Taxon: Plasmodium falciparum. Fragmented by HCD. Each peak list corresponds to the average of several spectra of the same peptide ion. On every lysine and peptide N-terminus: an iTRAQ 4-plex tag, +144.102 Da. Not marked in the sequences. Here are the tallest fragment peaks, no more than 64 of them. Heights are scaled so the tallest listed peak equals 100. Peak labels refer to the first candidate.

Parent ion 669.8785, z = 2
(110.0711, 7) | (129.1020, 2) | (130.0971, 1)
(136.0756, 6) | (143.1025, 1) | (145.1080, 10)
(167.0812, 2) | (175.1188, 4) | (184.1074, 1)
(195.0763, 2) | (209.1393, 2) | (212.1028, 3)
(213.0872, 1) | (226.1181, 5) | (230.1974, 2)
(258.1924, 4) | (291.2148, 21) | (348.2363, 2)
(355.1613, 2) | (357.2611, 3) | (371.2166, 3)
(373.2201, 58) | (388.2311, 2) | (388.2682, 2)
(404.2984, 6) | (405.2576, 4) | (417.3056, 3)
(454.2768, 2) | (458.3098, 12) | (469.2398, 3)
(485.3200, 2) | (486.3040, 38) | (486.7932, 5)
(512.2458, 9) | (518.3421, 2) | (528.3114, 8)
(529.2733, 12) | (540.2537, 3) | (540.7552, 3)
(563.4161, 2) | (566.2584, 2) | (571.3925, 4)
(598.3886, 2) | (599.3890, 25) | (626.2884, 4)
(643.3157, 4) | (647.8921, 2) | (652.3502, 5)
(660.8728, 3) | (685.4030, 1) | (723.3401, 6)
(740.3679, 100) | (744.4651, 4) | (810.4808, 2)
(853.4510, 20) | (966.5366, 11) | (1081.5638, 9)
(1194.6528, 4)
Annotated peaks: tag ion = 145.11 | y1 = 175.12 | internal PN-CO = 184.11 | internal PN = 212.10 | internal PQ = 226.12 | a1 = 230.20 | b1 = 258.19 | internal PQE = 355.16 | b2 = 373.22 | a3 = 458.31 | b3 = 486.30 | y4-NH3 = 512.25 | y4 = 529.27 | internal PNPQE = 566.26 | a4 = 571.39 | b4 = 599.39 | y5-NH3 = 626.29 | y5 = 643.32 | parent-H2O^2 = 660.87 | y6-NH3 = 723.34 | y6 = 740.37 | b6 = 810.48 | y7 = 853.45 | y8 = 966.54 | y9 = 1081.56
Ranked matches:
#1 IDIIPNPQER | confident
Theoretical neutral mass: 1337.7425 Da
Order not shown by the fragments: P7-E9